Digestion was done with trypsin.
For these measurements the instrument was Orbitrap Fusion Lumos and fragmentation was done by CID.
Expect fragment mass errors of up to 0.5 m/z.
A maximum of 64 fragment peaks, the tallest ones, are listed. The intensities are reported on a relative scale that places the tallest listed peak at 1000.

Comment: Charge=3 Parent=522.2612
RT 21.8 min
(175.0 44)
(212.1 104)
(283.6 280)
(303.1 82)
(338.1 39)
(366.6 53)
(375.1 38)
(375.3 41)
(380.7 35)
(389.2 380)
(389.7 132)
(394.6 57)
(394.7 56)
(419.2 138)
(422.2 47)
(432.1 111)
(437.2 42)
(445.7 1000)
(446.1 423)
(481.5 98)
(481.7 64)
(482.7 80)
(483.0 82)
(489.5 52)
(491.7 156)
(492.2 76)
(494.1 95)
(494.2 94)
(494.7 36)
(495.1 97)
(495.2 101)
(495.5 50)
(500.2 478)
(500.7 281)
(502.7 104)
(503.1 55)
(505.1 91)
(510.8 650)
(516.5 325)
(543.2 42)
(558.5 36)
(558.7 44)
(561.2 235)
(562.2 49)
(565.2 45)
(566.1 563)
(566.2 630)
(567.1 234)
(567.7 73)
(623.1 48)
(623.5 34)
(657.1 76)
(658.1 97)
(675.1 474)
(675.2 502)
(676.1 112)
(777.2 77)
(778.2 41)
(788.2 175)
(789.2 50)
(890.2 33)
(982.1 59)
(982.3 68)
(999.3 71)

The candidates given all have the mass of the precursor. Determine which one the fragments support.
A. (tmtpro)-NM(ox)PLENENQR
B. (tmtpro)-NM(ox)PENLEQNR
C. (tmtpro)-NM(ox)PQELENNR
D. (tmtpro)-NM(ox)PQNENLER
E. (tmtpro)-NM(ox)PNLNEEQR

Option E.

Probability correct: 99%
Peak assignments: {"y(1)": 175.0, "y(2)": 303.1, "y(3)": 432.1, "y(4)": 561.2, "y(5)": 675.2, "y(5)++": 338.1, "y(6)": 788.2, "y(6)++": 394.6, "y(8)": 999.3, "y(8)++": 500.2, "b(1)": 419.2, "b(2)": 566.2, "b(2)++": 283.6, "b(4)": 777.2, "b(4)++": 389.2, "b(5)++": 445.7, "b(6)++": 502.7, "y(4)-H2O": 543.2, "y(5)-NH3": 658.1, "prec-H2O+++": 516.5, "y(4) iso1": 562.2, "b(2) iso1": 567.1, "y(5) iso1": 676.1, "b(4) iso1": 778.2, "y(6) iso1": 789.2}